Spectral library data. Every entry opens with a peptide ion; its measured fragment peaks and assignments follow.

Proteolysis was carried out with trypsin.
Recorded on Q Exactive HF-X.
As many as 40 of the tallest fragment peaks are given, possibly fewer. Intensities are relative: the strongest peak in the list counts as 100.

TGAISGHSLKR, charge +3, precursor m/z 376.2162
100.126  5, 100.770  6, 101.071  5 "GA-CO internal", 110.072  25 "immonium H", 113.071  8,
129.066  5 "GA internal", 129.102  13, 131.082  35 "a2", 141.066  6 "b2-H2O", 157.134  31 "AI-CO internal",
159.076  82 "b2", 175.119  32 "y1", 185.129  11 "AI internal", 201.124  7 "IS internal", 230.114  17 "b3",
282.121  6 "SGH internal", 303.430  21, 311.692  8 "y5-H2O^2", 320.698  25 "y5^2", 340.202  5 "y6-H2O^2",
349.209  15 "y6^2", 358.069  16, 367.025  6, 383.720  17 "y7-H2O^2", 392.725  100 "y7^2",
405.327  5, 416.299  6 "y3", 440.263  13 "y8-H2O^2", 449.267  48 "y8^2", 484.786  24 "y9^2",
503.330  45 "y4", 504.292  8 "y10-H2O^2", 513.298  44 "y10^2", 596.994  5, 640.388  16 "y5",
697.410  33 "y6", 767.424  6, 784.443  94 "y7", 993.001  5, 1116.411  8
Match confidence: 99%